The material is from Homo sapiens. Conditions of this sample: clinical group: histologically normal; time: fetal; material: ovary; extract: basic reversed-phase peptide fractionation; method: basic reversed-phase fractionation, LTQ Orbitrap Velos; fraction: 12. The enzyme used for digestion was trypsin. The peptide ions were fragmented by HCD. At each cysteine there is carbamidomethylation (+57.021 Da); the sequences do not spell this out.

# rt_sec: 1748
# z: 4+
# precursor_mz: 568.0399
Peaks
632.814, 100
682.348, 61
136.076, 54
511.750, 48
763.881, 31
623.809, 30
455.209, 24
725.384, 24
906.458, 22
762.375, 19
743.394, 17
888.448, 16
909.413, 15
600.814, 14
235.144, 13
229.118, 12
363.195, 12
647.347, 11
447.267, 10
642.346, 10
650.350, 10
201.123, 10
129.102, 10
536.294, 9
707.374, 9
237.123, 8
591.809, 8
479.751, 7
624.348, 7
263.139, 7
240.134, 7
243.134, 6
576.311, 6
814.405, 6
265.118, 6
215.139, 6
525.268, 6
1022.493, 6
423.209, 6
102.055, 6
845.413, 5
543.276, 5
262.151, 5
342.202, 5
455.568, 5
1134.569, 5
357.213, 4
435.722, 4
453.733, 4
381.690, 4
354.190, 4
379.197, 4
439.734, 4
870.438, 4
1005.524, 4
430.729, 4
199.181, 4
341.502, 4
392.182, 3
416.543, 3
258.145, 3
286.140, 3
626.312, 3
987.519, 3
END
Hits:
1. EKVGEVTYVELLM[Oxidation]DAEGKSR, very high
PTMs: oxidation on M13
Precursor error: -0.1 ppm
Intensity explained: 89%
Protein: Heterogeneous nuclear ribonucleoprotein M (HNRNPM, P52272)
Position in protein: 93-112
Taxon: Homo sapiens
Residues whose order the peaks leave open: E1-K2, G4-E5, G17-K18, S19-R20
Fragment assignments: {"y2": 262.151, "y4": 447.267, "y5": 576.311, "y6": 647.347, "y7": 762.375, "y7++": 381.690, "y8": 909.413, "y8++": 455.209, "y9": 1022.493, "y9++": 511.750, "y9+++": 341.502, "y10+++": 379.197, "y11++": 632.814, "y12++": 682.348, "y13++": 763.881, "y14++": 814.405, "b2": 258.145, "b3": 357.213, "b5": 543.276, "b6": 642.346, "b7": 743.394, "b8": 906.458, "b8++": 453.733, "b9": 1005.524, "b10": 1134.569, "y8-CH4SO": 845.413, "y8-CH4SO++": 423.209, "y9-CH4SO++": 479.751, "y11-CH4SO++": 600.814, "y11-H2O++": 623.809, "y12-CH4SO++": 650.350, "b2-H2O": 240.134, "b5-H2O": 525.268, "b5-H2O++": 263.139, "b7-H2O": 725.384, "b7-H2O++": 363.195, "b8-H2O": 888.448, "b9-H2O": 987.519, "a1": 102.055, "VT internal": 201.123, "EL-CO internal": 215.139, "EV internal": 229.118, "TY-CO internal": 237.123, "EL internal": 243.134, "TY internal": 265.118, "VGE internal": 286.140, "VEL internal": 342.202, "YVE internal": 392.182, "imm. Y": 136.076}